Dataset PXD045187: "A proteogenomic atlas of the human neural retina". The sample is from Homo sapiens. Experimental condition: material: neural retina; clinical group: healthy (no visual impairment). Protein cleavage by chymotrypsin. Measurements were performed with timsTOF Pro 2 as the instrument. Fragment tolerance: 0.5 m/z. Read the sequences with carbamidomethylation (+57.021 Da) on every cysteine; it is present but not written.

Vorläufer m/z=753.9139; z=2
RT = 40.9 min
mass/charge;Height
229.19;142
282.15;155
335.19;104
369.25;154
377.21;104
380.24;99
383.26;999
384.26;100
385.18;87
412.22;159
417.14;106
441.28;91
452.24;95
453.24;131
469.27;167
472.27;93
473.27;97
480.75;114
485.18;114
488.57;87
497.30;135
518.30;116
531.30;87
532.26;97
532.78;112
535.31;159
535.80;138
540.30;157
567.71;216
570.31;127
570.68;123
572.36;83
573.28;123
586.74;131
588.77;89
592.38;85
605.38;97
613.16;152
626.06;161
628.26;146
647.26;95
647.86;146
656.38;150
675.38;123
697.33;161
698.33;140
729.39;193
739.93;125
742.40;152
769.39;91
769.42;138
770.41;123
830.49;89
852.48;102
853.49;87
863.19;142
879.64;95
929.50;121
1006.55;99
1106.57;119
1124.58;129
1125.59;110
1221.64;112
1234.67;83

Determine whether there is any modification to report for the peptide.
None.

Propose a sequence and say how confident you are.
SGQPVATGALELPGPL
How sure: 99%

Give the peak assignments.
{"229.19": "y2", "383.26": "y4", "1234.67": "y13", "469.27": "b5", "540.30": "b6", "769.42": "b9", "1124.58": "b12", "1221.64": "b13", "452.24": "b5-NH3", "1106.57": "b12-H2O", "441.28": "a5", "384.26": "y4+i", "1125.59": "b12+i"}

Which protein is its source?
Protein SON (SON, P18583), residues 585 to 600.

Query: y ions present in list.
y2, y4 and y13.